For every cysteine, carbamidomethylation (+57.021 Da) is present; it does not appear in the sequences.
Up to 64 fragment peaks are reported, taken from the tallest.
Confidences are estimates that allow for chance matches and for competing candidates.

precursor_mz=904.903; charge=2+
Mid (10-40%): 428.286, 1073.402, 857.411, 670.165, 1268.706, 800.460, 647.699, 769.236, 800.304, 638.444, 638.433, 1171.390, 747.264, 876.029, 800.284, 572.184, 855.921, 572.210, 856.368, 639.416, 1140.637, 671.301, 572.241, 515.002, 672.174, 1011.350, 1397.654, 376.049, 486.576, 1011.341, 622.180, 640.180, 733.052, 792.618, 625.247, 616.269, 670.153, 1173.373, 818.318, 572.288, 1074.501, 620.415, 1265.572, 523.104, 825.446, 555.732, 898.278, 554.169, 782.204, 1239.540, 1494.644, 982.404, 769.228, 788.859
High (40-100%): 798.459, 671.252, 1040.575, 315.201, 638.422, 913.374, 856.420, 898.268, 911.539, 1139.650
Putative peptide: S[Phospho]DEEEVELCPILPAK
Match confidence: 99%
PTMs: phosphorylation on S1; Theoretical neutral mass: 1807.7951 Da; Cleavages seen: 8 of 14; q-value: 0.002; Protein match: Nucleoplasmin-3 (NPM3, O75607); Taxon: Homo sapiens; Neutral mass: 1807.791 Da; Termini: one end was not made by the enzyme
Fragment annotation: y3 = 315.201, y4 = 428.286, b4-H2O = 523.104, b5-H3PO4 = 572.184, y6 = 638.422, b5 = 670.165, b6-H3PO4 = 671.252, b6 = 769.228, y7 = 798.459, b7-H3PO4 = 800.304, precursor-H3PO4 2+ = 855.921, b7 = 898.268, y8 = 911.539, b8-H3PO4 = 913.374, b8 = 1011.350, y9 = 1040.575, b9-H3PO4 = 1073.402, y10 = 1139.650, b9 = 1171.390, y11 = 1268.706

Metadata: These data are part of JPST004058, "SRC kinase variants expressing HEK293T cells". Species: Homo sapiens. Recorded for this sample: strain: HEK293T; material: cell lysate; extract: TiO2 phosphopeptide enrichment; genotype: GFP only (control). Digestion: trypsin.